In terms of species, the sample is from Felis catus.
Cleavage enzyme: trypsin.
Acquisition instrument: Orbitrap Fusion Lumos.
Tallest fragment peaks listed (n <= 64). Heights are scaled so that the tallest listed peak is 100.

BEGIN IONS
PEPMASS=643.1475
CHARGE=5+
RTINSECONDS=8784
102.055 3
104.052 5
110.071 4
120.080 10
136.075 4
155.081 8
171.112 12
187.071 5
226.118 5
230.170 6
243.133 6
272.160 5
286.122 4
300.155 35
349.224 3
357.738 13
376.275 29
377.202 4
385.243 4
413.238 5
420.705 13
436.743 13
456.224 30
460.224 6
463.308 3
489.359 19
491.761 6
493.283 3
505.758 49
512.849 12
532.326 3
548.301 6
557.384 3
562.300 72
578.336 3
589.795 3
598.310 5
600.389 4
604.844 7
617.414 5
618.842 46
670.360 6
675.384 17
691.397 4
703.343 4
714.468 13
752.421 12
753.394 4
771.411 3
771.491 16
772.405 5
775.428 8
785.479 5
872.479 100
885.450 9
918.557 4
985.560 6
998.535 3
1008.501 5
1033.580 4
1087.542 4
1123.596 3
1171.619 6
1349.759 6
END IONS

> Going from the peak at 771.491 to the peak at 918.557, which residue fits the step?
Observed 147.066, residue mass 147.068, matched to phenylalanine (F).

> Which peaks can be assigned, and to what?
[(376.275, "y1 +K[TMT6plex]"), (489.359, "y2 +I"), (617.414, "y3 +Q"), (714.468, "y4 +P"), (357.738, "y4²⁺"), (771.491, "y5 +G"), (918.557, "y6 +F"), (1033.580, "y7 +D"), (703.343, "b5"), (420.705, "b6²⁺ +H"), (456.224, "b7²⁺ +A"), (505.758, "b8²⁺ +V"), (1123.596, "b9 +L"), (562.300, "b9²⁺"), (618.842, "b10²⁺ +L"), (1349.759, "b11 +L"), (675.384, "b11²⁺"), (752.421, "b13²⁺ +PG"), (600.389, "y3-NH3"), (349.224, "y4-NH3²⁺"), (155.081, "int PG"), (171.112, "int AV"), (187.071, "int GE"), (226.118, "int PQ"), (286.122, "int PGM"), (102.055, "E immonium"), (104.052, "M immonium"), (110.071, "H immonium"), (120.080, "F immonium"), (230.170, "whole tag")]

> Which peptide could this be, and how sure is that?
1. [TMT6plex]-TGEGEHAVLLLPGMLGSGETDFGPQIK[TMT6plex], probability 0.99

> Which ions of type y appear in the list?
y1, y2, y3, y4, y5, y6 and y7.